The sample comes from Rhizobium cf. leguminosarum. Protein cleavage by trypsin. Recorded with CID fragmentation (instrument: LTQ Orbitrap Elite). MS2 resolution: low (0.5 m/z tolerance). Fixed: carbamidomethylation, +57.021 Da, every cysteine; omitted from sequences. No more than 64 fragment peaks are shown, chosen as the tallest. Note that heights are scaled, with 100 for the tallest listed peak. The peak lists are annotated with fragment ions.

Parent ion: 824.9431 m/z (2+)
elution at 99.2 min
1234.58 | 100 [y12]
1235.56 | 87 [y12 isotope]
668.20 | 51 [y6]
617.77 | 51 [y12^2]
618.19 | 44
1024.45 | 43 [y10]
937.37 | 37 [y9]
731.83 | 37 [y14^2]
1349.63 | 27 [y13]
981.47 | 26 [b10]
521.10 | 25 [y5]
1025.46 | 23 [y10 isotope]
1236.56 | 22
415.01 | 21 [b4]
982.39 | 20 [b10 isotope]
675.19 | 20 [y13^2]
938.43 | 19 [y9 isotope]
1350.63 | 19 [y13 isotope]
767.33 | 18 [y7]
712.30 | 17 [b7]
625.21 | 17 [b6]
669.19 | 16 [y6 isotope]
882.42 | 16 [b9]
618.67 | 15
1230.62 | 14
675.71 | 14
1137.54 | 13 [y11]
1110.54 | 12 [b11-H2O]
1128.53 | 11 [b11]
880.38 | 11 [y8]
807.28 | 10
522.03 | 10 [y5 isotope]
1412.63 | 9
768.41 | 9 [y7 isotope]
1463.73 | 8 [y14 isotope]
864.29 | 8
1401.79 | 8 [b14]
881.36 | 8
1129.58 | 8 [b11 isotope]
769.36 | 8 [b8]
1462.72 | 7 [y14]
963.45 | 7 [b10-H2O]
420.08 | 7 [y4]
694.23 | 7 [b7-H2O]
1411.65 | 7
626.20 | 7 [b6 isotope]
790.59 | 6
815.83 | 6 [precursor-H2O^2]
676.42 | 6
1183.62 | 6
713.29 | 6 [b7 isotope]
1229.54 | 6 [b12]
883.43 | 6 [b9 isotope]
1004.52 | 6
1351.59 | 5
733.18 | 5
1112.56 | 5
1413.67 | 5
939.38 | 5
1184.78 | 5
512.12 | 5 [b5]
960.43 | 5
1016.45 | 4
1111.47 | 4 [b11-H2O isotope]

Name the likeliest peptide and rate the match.
SVLDPISGLVFTGDTK
Probability correct: 99%
Lower-ranked matches: none in contention

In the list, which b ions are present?
b4, b5, b6, b7, b8, b9, b10, b11, b12 and b14.

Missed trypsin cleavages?
No.

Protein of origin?
DUF3108 domain-containing protein (A4A59_01065, A0A154ILN0, Rhizobium leguminosarum), residues 142 to 157 (other genes whose proteins hold it: 13).

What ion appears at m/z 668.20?
Peak at m/z 668.20, assigned y6: the last 6 residues (FTGDTK), charge 1+.